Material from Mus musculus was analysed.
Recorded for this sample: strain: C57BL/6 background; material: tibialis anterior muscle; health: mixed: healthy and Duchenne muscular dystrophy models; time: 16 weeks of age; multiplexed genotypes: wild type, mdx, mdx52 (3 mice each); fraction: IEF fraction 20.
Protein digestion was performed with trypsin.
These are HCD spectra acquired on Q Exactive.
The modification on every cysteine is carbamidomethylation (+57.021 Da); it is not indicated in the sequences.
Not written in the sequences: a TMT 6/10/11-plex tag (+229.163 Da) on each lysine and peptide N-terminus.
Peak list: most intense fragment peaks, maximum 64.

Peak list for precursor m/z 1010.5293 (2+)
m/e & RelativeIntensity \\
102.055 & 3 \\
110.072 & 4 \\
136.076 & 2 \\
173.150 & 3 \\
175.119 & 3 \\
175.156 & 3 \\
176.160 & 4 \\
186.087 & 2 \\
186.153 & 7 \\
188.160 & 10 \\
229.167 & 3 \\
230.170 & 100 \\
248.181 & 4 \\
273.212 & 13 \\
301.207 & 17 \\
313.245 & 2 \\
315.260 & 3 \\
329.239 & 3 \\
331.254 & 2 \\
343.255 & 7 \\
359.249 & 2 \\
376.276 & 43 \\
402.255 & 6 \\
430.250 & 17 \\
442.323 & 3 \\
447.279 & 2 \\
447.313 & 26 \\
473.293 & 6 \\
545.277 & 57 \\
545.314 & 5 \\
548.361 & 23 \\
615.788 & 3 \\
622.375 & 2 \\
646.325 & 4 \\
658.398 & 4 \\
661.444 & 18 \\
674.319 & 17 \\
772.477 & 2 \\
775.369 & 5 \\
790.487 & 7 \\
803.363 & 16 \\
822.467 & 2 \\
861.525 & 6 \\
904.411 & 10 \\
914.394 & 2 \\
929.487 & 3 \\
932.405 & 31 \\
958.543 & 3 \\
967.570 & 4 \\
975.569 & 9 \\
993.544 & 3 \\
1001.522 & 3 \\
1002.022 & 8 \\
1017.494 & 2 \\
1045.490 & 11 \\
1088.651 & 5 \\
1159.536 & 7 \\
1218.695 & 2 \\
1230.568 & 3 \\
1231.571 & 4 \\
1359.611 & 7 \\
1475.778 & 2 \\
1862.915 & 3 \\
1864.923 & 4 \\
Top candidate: AEDEEEINAELTAK - 99%
Mass error: +1.3 ppm; Explained intensity: 82%; Cleavages seen: 13 of 13; Order not shown by the fragments: none
Fragment assignments: 102.055 -> E immonium; 186.087 -> int(NA); 230.170 -> tag ion; 273.212 -> a1; 301.207 -> b1; 359.249 -> y1-NH3; 376.276 -> y1; 402.255 -> a2; 430.250 -> b2; 447.313 -> y2; 545.277 -> b3; 548.361 -> y3; 646.325 -> a4; 661.444 -> y4; 674.319 -> b4; 772.477 -> y5-H2O; 775.369 -> a5; 790.487 -> y5; 803.363 -> b5; 861.525 -> y6; 904.411 -> a6; 914.394 -> b6-H2O; 932.405 -> b6; 958.543 -> y7-NH3; 975.569 -> y7; 1001.522 -> p-H2O^2; 1002.022 -> p-NH3^2; 1017.494 -> a7; 1045.490 -> b7; 1088.651 -> y8; 1159.536 -> b8; 1230.568 -> b9; 1231.571 -> b9 isotope; 1359.611 -> b10; 1475.778 -> y11